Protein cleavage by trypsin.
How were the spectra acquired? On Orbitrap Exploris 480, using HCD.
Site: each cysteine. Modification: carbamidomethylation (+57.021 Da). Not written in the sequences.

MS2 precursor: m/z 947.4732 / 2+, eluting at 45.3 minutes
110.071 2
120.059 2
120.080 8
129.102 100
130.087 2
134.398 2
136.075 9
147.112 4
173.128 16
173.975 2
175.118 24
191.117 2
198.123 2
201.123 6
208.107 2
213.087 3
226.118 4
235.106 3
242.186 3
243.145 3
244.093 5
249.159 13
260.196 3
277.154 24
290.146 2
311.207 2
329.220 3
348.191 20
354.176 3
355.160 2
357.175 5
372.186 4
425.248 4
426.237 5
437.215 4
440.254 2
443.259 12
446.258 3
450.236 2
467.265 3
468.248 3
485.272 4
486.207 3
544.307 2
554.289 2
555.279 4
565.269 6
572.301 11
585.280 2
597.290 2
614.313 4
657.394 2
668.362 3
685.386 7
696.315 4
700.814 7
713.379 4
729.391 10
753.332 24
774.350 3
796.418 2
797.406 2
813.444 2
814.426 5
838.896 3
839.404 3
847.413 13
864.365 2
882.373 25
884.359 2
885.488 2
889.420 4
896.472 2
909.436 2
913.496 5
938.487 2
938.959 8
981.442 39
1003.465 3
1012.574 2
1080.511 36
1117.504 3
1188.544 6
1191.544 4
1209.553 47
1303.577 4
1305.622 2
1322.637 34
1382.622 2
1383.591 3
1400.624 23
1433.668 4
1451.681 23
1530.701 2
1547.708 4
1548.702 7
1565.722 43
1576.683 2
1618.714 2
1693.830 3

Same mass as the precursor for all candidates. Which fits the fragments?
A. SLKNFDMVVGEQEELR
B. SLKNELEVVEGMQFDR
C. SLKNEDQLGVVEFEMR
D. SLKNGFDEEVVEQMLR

B, namely SLKNELEVVEGMQFDR.

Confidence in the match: high
Explained peaks: y1 at 175.118, y2 at 290.146, y3 at 437.215, y4 at 565.269, y5 at 696.315, y6 at 753.332, y7 at 882.373, y8 at 981.442, y9 at 1080.511, y10 at 1209.553, y11 at 1322.637, y12 at 1451.681, y13 at 1565.722, y14 at 1693.830, y14^2 at 847.413, b2 at 201.123, b3 at 329.220, b4 at 443.259, b5 at 572.301, b6 at 685.386, b7 at 814.426, b8 at 913.496, y7-18 at 864.365, y10-18 at 1191.544, y11-17 at 1305.622, y12-18 at 1433.668, y13-18 at 1547.708, y13-17 at 1548.702, y14-17^2 at 838.896, b3-18 at 311.207, b4-18 at 425.248, b4-17 at 426.237, b5-18 at 554.289, b5-17 at 555.279, b6-17 at 668.362, b7-18 at 796.418, b7-17 at 797.406, b8-17 at 896.472, a2 at 173.128, a5 at 544.307, a6 at 657.394, precursor-17^2 at 938.959, int. LK at 242.186, int. KN at 243.145, int. NE at 244.093, int. KNE-18 at 354.176, int. NEL at 357.175, int. KNE at 372.186, int. LKNE at 485.272, immonium F at 120.080, y14-17^2 M+1 at 839.404
Probably co-isolated: IYAFPDANNCPWGELK (2+), giving y1 at 147.112, y2 at 260.196, b2 at 277.154, b3 at 348.191, y4 at 446.258, y6 at 729.391, y7 at 889.420, y8 at 1003.465, y9 at 1117.504, y10 at 1188.544, y11 at 1303.577, y12 at 1400.624